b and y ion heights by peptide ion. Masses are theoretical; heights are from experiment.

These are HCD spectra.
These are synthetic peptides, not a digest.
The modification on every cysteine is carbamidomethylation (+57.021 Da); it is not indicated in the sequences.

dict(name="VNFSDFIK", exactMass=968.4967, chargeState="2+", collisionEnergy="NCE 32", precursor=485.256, peakList={870.436: (796, "y7"), 756.393: (1000, "y6"), 609.324: (597, "y5"), 522.292: (242, "y4"), 407.265: (274, "y3"), 378.700: (19, "y6^2"), 361.187: (39, "b3"), 260.197: (260, "y2"), 214.119: (591, "b2"), 147.113: (279, "y1")})

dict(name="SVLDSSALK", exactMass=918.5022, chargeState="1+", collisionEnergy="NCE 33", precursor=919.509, peakList={832.477: (47, "y8"), 733.409: (480, "y7"), 660.320: (219, "b7"), 620.325: (499, "y6"), 589.283: (147, "b6"), 505.298: (1000, "y5"), 502.251: (192, "b5"), 418.266: (626, "y4"), 415.219: (386, "b4"), 331.234: (521, "y3"), 300.192: (265, "b3"), 260.197: (454, "y2"), 187.108: (709, "b2"), 147.113: (341, "y1")})

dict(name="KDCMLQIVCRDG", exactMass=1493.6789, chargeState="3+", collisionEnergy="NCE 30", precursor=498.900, peakList={960.493: (12, "y8"), 889.427: (141, "b7"), 847.409: (103, "y7"), 776.343: (374, "b6"), 719.350: (615, "y6"), 710.331: (15, "b11^2"), 652.817: (29, "b10^2"), 648.284: (388, "b5"), 606.266: (1000, "y5"), 535.200: (407, "b4"), 507.198: (843, "y4"), 445.217: (10, "b7^2"), 404.160: (113, "b3"), 388.675: (67, "b6^2"), 347.167: (72, "y3"), 324.646: (95, "b5^2"), 303.637: (135, "y5^2"), 254.103: (30, "y4^2"), 244.129: (49, "b2"), 191.066: (29, "y2")})

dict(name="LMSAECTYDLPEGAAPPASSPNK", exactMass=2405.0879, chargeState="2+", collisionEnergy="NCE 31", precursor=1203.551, peakList={1874.859: (15, "y18"), 1714.828: (24, "y17"), 1613.781: (54, "y16"), 1609.687: (11, "b15"), 1450.717: (85, "y15"), 1335.690: (107, "y14"), 1222.606: (685, "y13"), 1184.496: (35, "b10"), 1125.553: (31, "y12"), 1071.412: (105, "b9"), 996.511: (118, "y11"), 939.489: (32, "y10"), 868.452: (164, "y9"), 797.415: (1000, "y8"), 793.322: (23, "b7"), 700.362: (82, "y7"), 692.274: (17, "b6"), 603.310: (14, "y6"), 532.273: (81, "y5"), 445.241: (86, "y4"), 403.201: (20, "b4"), 358.208: (114, "y3"), 332.164: (19, "b3"), 261.156: (14, "y2"), 245.132: (36, "b2")})

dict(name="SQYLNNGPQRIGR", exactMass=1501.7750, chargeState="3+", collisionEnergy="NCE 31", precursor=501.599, peakList={708.379: (5, "y12^2"), 644.349: (1000, "y11^2"), 636.328: (42, "b11^2"), 562.818: (329, "y10^2"), 506.276: (193, "y9^2"), 449.254: (48, "y8^2"), 392.233: (33, "y7^2"), 379.161: (27, "b3"), 363.722: (4, "y6^2"), 345.224: (14, "y3"), 232.140: (11, "y2"), 216.098: (207, "b2"), 175.119: (25, "y1")})

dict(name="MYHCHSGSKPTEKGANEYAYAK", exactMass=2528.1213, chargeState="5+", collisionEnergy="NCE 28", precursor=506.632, peakList={986.458: (24, "y9"), 836.372: (51, "b15^2"), 772.343: (27, "b13^2"), 771.333: (28, "b20^3"), 744.356: (115, "y6"), 721.352: (175, "y13^2"), 716.979: (66, "b19^3"), 699.993: (87, "y19^3"), 693.300: (39, "b18^3"), 672.825: (53, "y12^2"), 646.650: (44, "y18^3"), 638.946: (274, "b17^3"), 622.301: (43, "y11^2"), 615.314: (455, "y5"), 595.931: (54, "b16^3"), 571.953: (71, "y16^3"), 557.917: (224, "b15^3"), 544.724: (112, "b9^2"), 534.238: (26, "b14^3"), 481.237: (189, "y13^3"), 452.250: (1000, "y4"), 432.170: (75, "b3"), 408.649: (38, "b6^2"), 381.213: (359, "y3"), 365.133: (109, "b5^2"), 308.160: (76, "y5^2"), 295.111: (88, "b2"), 226.629: (60, "y4^2"), 218.150: (245, "y2"), 191.110: (19, "y3^2"), 147.113: (236, "y1")})

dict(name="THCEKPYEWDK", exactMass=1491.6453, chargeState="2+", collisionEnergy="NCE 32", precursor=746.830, peakList={1346.547: (50, "b10"), 1254.546: (502, "y9"), 1231.520: (38, "b9"), 1094.515: (122, "y8"), 1045.441: (111, "b8"), 965.473: (145, "y7"), 916.398: (36, "b7"), 837.378: (521, "y6"), 753.335: (9, "b6"), 740.325: (48, "y5"), 696.306: (326, "y10^2"), 673.777: (102, "b10^2"), 656.282: (98, "b5"), 627.777: (93, "y9^2"), 616.264: (22, "b9^2"), 577.262: (99, "y4"), 528.187: (151, "b4"), 523.224: (25, "b8^2"), 448.219: (215, "y3"), 399.145: (249, "b3"), 262.140: (240, "y2"), 239.114: (1000, "b2"), 147.113: (147, "y1")})

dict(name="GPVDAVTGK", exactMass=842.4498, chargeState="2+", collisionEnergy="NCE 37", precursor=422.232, peakList={689.383: (159, "y7"), 590.314: (336, "y6"), 475.287: (153, "y5"), 404.250: (123, "y4"), 393.721: (36, "y8^2"), 369.177: (54, "b4"), 305.182: (925, "y3"), 254.150: (36, "b3"), 204.134: (494, "y2"), 155.081: (1000, "b2"), 147.113: (284, "y1")})

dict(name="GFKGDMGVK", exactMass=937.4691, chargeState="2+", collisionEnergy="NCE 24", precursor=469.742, peakList={792.371: (199, "b8"), 734.387: (574, "y7"), 693.302: (100, "b7"), 636.281: (35, "b6"), 606.292: (1000, "y6"), 549.270: (57, "y5"), 505.241: (271, "b5"), 441.231: (160, "y8^2"), 434.243: (446, "y4"), 390.214: (21, "b4"), 367.697: (838, "y7^2"), 333.192: (20, "b3"), 303.203: (35, "y3"), 246.181: (20, "y2"), 205.097: (99, "b2"), 147.113: (277, "y1")})

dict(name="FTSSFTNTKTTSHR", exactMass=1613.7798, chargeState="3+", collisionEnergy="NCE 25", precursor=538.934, peakList={1045.538: (4, "y9"), 944.491: (4, "y8"), 886.394: (1, "b8"), 830.448: (6, "y7"), 734.363: (243, "y13^2"), 729.400: (7, "y6"), 683.839: (1000, "y12^2"), 640.323: (112, "y11^2"), 601.305: (25, "y5"), 596.807: (67, "y10^2"), 523.273: (40, "y9^2"), 500.258: (9, "y4"), 472.749: (9, "y8^2"), 423.187: (4, "b4"), 415.728: (2, "y7^2"), 399.210: (6, "y3"), 365.204: (2, "y6^2"), 336.155: (3, "b3"), 312.178: (3, "y2"), 301.156: (4, "y5^2"), 249.123: (144, "b2"), 175.119: (11, "y1")})

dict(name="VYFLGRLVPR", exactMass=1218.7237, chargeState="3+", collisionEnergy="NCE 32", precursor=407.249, peakList={849.498: (58, "b7"), 560.835: (920, "y9^2"), 484.324: (75, "y4"), 479.303: (1000, "y8^2"), 405.769: (166, "y7^2"), 371.240: (33, "y3"), 349.227: (56, "y6^2"), 272.172: (57, "y2"), 263.139: (43, "b2"), 175.119: (115, "y1")})

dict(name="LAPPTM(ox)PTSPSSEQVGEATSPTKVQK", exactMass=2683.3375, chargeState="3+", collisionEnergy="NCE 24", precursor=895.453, peakList={1250.615: (226, "y24^2"), 1244.684: (151, "y12"), 1202.089: (551, "y23^2"), 1153.563: (149, "y22^2"), 1145.616: (538, "y11"), 1088.595: (118, "y10"), 1029.521: (1000, "y20^2"), 959.552: (302, "y9"), 888.515: (396, "y8"), 886.955: (338, "y17^2"), 787.467: (341, "y7"), 700.435: (397, "y6"), 686.875: (97, "y13^2"), 627.317: (659, "b6"), 622.846: (147, "y12^2"), 573.312: (222, "y11^2"), 544.801: (106, "y10^2"), 480.282: (161, "b5"), 480.280: (161, "y9^2"), 374.240: (90, "y3"), 282.181: (132, "b3"), 275.171: (129, "y2"), 185.128: (217, "b2"), 147.113: (144, "y1")})

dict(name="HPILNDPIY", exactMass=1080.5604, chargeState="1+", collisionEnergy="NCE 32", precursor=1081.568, peakList={944.509: (144, "y8"), 900.494: (140, "b8"), 847.456: (34, "y7"), 787.410: (48, "b7"), 734.372: (35, "y6"), 690.357: (584, "b6"), 575.330: (136, "b5"), 507.245: (39, "y4"), 461.287: (245, "b4"), 392.218: (359, "y3"), 348.203: (373, "b3"), 295.165: (43, "y2"), 235.119: (1000, "b2")})